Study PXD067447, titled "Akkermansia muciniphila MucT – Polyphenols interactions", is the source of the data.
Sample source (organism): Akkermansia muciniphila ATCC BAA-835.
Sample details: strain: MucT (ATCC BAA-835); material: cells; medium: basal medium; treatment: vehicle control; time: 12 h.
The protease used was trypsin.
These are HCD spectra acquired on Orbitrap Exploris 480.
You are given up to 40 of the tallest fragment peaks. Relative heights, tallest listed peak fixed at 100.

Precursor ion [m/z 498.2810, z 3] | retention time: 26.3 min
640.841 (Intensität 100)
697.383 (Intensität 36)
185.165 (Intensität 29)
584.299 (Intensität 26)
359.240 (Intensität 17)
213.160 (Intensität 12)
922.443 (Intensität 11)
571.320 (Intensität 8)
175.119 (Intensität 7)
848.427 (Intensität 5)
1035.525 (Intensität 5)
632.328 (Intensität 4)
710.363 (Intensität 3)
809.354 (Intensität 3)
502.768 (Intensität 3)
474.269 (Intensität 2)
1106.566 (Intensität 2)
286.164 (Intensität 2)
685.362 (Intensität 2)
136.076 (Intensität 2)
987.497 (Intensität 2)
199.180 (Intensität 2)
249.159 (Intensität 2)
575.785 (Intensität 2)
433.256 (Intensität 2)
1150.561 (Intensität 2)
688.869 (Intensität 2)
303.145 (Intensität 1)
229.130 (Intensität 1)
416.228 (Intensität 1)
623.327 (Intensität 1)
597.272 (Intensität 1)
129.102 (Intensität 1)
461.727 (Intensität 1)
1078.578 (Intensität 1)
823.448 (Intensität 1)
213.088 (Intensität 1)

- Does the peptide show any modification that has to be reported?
  None.

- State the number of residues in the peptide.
  12 amino acid residues.

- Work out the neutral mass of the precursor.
  1491.821 Da, found by subtracting 1.00728 from the m/z and multiplying the difference by 3.

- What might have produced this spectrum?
  VLLYRYNPDLAR
Assignment confidence: 0.99

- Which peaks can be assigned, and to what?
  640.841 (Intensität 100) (y10^2)
697.383 (Intensität 36) (y11^2)
185.165 (Intensität 29) (a2)
584.299 (Intensität 26) (y9^2)
359.240 (Intensität 17) (y3)
213.160 (Intensität 12) (b2)
922.443 (Intensität 11) (?)
571.320 (Intensität 8) (y5)
175.119 (Intensität 7) (y1)
848.427 (Intensität 5) (y7)
1035.525 (Intensität 5) (?)
632.328 (Intensität 4) (y10-17^2)
710.363 (Intensität 3) (?)
809.354 (Intensität 3) (?)
502.768 (Intensität 3) (y8^2)
474.269 (Intensität 2) (y4)
1106.566 (Intensität 2) (?)
286.164 (Intensität 2) (y5^2)
685.362 (Intensität 2) (y6)
136.076 (Intensität 2) (imm(Y))
987.497 (Intensität 2) (y8-17)
199.180 (Intensität 2) (?)
249.159 (Intensität 2) (?)
575.785 (Intensität 2) (y9-17^2)
433.256 (Intensität 2) (int. LYR)
1150.561 (Intensität 2) (y9-17)
688.869 (Intensität 2) (y11-17^2)
303.145 (Intensität 1) (?)
229.130 (Intensität 1) (y2-17)
416.228 (Intensität 1) (?)
623.327 (Intensität 1) (?)
597.272 (Intensität 1) (?)
129.102 (Intensität 1) (?)
461.727 (Intensität 1) (?)
1078.578 (Intensität 1) (?)
823.448 (Intensität 1) (?)
213.088 (Intensität 1) (int. PD)